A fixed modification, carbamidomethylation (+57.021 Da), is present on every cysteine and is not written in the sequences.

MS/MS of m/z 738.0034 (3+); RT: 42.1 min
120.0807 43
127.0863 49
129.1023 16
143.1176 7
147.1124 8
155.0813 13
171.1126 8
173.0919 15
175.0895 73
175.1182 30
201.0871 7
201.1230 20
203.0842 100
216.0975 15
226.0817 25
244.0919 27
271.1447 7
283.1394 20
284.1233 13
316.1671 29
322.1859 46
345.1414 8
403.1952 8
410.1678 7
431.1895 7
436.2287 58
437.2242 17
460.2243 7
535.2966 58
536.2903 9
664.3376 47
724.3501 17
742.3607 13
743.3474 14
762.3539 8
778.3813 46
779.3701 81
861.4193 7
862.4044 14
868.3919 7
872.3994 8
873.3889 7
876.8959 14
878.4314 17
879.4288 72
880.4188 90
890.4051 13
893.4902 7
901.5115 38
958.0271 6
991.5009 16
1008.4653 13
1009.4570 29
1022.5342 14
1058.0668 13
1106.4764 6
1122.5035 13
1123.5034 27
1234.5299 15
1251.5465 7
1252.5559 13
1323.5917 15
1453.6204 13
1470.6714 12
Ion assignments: 175.1182 = y1+; 322.1859 = y2+; 436.2287 = y3+; 535.2966 = y4+; 664.3376 = y5+; 779.3701 = y6+; 880.4188 = y7+; 1009.4570 = y8+; 1123.5034 = y9+; 1252.5559 = y10+; 1323.5917 = y11+; 1470.6714 = y12+; 876.8959 = y15++; 203.0842 = b2+; 316.1671 = b3+; 403.1952 = b4+; 460.2243 = b5+; 742.3607 = b8+; 762.3539 = y6-NH3+; 862.4044 = y7-H2O+; 1106.4764 = y9-NH3+; 1234.5299 = y10-H2O+; 1453.6204 = y12-NH3+; 868.3919 = y15-NH3++; 724.3501 = b8-H2O+; 872.3994 = b9-NH3+; 175.0895 = a2+; 127.0863 = internal GP-CO; 155.0813 = internal GP; 173.0919 = internal AE-CO; 201.0871 = internal AE; 201.1230 = internal LS; 216.0975 = internal EN-CO; 226.0817 = internal EN-H2O; 244.0919 = internal EN; 283.1394 = internal PGQ; 345.1414 = internal NET; 120.0807 = immonium F
Likeliest peptide: AMLSGPGQFAENETN(deam)EVNFR
Estimated confidence: 0.55
Other contenders: AMLSGPGQFAEN(deam)ETNEVNFR (prob. 0.40)
Positional isomers that this scan does not fully resolve.
Protein: Elongin-C (ELOC, Q15369); Species: Homo sapiens; Measured neutral mass: 2210.988 Da

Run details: This sample is of Homo sapiens origin. The peptides come from proteins digested with trypsin. MS2 fragmentation method: HCD.